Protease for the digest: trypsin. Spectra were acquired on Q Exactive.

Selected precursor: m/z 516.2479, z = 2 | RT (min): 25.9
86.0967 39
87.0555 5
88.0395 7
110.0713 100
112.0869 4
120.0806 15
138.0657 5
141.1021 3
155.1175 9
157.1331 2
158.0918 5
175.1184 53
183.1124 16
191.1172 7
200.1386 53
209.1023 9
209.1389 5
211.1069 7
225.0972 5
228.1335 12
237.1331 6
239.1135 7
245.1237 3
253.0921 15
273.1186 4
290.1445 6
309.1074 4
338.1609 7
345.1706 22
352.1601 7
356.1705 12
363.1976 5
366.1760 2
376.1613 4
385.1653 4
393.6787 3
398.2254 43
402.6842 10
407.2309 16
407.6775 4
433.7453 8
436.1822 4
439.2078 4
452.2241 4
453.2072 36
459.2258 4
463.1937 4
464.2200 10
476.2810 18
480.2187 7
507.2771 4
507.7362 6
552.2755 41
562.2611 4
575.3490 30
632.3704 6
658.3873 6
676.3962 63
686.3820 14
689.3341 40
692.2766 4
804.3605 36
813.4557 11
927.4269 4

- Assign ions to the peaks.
  y1 +R (175.1184), y2 +D (290.1445), y3 +Y (453.2072), y4 +V (552.2755), y5 +H (689.3341), y5^2 (345.1706), y6 +D (804.3605), y6^2 (402.6842), y7^2 +L (459.2258), b2 +NL (228.1335), b4 +DH (480.2187), y1-NH3 (158.0918), y2-NH3 (273.1186), y3-NH3 (436.1822), y6-H2O^2 (393.6787), b2-NH3 (211.1069), b4-NH3 (463.1937), b5-NH3 (562.2611), a1 (87.0555), a2 (200.1386), a4 (452.2241), prec-NH3^2 (507.7362), int HV-CO (209.1389), int DH-CO (225.0972), int HV (237.1331), int DH (253.0921), int DHV (352.1601), int LDH (366.1760), imm. L/I (86.0967), imm. D (88.0395), imm. H (110.0713), imm. R-NH3 (112.0869)

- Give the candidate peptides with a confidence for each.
    NLDHVYDR | high
Further peaks fit a co-eluting peptide: FAHTVITSR, 2+, precursor 516.28. Ions: b3 (356.1705), y3 (363.1976), y4 (476.2810), y5 (575.3490), y6 (676.3962), y7 (813.4557)